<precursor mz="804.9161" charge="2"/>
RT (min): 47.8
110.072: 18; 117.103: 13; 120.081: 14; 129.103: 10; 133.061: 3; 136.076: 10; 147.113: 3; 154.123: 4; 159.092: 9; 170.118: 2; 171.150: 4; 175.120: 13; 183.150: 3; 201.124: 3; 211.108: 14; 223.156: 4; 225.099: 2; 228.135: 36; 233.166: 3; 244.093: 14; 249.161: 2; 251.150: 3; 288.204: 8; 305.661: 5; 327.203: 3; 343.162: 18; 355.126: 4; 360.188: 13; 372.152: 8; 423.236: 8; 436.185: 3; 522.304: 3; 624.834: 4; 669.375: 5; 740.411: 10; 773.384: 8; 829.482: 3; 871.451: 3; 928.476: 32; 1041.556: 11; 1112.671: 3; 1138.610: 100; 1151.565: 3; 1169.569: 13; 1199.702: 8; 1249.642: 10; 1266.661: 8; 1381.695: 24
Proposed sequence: VQDQPLGMAFVTFR (prob. 99%)
Chemical formula: C73H113N19O20S | Monoisotopic mass: 1607.8130 Da | Precursor mass error: +2.9 ppm | Intensity explained: 70% | Backbone bonds with an ion: 11 of 13 | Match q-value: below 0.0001 | Neutral mass: 1607.818 Da | Order not shown by the fragments: V1-Q2, T12-F13
Ions assigned:
175.120 → y1
423.236 → y3
522.304 → y4
669.375 → y5
740.411 → y6
871.451 → y7
928.476 → y8
1041.556 → y9
1138.610 → y10
1266.661 → y11
1381.695 → y12
228.135 → b2
343.162 → b3
1249.642 → y11-NH3
624.834 → y11-H2O++
211.108 → b2-NH3
1169.569 → b11-NH3
201.124 → int VT
244.093 → int QD
372.152 → int QDQ
120.081 → F immonium

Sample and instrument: The analysed material came from Mus musculus. A biotinylated, photoreactive chemoproteomics probe mimicking the osteogenic oxysterol 20(S)-hydroxycholesterol was used to map its protein interactors in membranes of living mouse fibroblasts. Probe pulldowns with competition by 20(S)-hydroxycholesterol and related sterols were quantified by TMT multiplexing or label-free analysis. Recorded for this sample: strain: NIH3T3; material: cell lysate; extract: biotinylated 20(S)-hydroxycholesterol probe pulldown. The protein sample was treated with trypsin for digestion. Spectra were acquired by HCD fragmentation.